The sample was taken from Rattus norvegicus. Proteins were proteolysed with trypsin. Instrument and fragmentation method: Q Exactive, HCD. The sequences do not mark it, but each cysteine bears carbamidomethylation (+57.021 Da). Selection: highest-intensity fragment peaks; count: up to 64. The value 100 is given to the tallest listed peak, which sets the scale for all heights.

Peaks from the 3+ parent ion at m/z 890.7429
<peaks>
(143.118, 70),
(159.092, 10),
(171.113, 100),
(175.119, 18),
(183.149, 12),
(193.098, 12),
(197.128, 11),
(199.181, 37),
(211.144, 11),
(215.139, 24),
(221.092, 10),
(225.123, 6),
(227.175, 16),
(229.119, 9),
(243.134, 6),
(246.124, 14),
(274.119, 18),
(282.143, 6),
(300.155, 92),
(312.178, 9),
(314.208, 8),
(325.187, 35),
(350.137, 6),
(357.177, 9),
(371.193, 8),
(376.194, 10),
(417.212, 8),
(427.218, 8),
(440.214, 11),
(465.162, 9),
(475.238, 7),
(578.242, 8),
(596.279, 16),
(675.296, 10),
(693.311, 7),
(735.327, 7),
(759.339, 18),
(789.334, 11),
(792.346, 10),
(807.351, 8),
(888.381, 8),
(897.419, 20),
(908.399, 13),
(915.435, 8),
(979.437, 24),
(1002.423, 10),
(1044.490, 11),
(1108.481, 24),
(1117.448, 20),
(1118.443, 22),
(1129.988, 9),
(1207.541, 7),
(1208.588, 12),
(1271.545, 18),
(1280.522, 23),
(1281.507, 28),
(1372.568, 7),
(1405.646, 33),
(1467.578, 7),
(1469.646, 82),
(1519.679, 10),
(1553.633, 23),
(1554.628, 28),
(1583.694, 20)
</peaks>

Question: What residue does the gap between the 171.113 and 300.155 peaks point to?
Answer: A gap of 129.042 fits glutamate (E), residue mass 129.043.

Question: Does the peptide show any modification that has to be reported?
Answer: Yes, oxidation on M20.

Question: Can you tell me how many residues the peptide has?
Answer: The peptide has 23 residues.

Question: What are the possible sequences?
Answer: AVEIGYEDPINPTYEATNAM(+15.99)YHR, probability 0.99

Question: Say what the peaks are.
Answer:
a2	143.12
b2	171.11
y1	175.12
PI-28 internal	183.15
GY-28 internal	193.10
PI internal	211.14
EI-28 internal	215.14
GY internal	221.09
EI-18 internal	225.12
VE internal	229.12
EI internal	243.13
b3-18	282.14
b3	300.16
y2	312.18
PIN internal	325.19
GYE internal	350.14
DPIN internal	440.21
GYED internal	465.16
y3	475.24
y5	693.31
y12^2	735.33
y13^2	792.35
y6	807.35
y15^2	897.42
y7	908.40
y8	979.44
y9-64	1044.49
y9	1108.48
y10-64	1207.54
y10	1271.55
y12-64	1405.65
y12	1469.65
y13	1583.69
Probably mixed in: LISWYDNEYGYSNR/2 at m/z 890.40, with b2 227.18, b3 314.21, y3 376.19, y5 596.28, y6 759.34, y7 888.38, y8 1002.42, y9 1117.45, y10 1280.52, y12 1553.63